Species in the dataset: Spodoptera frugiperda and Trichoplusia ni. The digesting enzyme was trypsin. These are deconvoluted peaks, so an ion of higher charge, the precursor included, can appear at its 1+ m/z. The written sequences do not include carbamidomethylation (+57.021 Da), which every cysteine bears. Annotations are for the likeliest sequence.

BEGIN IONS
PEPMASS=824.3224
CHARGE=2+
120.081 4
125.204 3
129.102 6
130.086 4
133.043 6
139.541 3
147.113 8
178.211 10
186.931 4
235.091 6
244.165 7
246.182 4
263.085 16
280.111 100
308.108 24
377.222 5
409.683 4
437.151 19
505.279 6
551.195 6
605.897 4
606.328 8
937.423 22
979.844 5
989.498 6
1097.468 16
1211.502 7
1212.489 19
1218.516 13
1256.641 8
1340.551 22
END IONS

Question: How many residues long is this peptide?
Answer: 13 residues in total.

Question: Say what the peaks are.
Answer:
147.113  y1 +K
246.182  y2 +V
377.222  y3 +M
505.279  y4 +Q
606.328  y5 +T
937.423  y8 +GNC
1097.468  y9 +C
1211.502  y10 +N
1340.551  y11 +E
308.108  b2 +CF
437.151  b3 +E
551.195  b4 +N
129.102  y1-H2O
130.086  y1-NH3
133.043  a1
280.111  a2
120.081  imm. F

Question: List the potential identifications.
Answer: CFENCGNCTQMVK, very high

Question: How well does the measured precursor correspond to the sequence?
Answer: Calculated m/z 824.3228 implies an error of -0.4 ppm.

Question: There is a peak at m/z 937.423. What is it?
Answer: What appears at m/z 937.423 is y8, namely the last 8 residues (GNCTQMVK), charge 1+.

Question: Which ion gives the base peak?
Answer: Ion: a2. m/z: 280.111. Corresponds to the first 2 residues (CF), charge 1+, minus CO.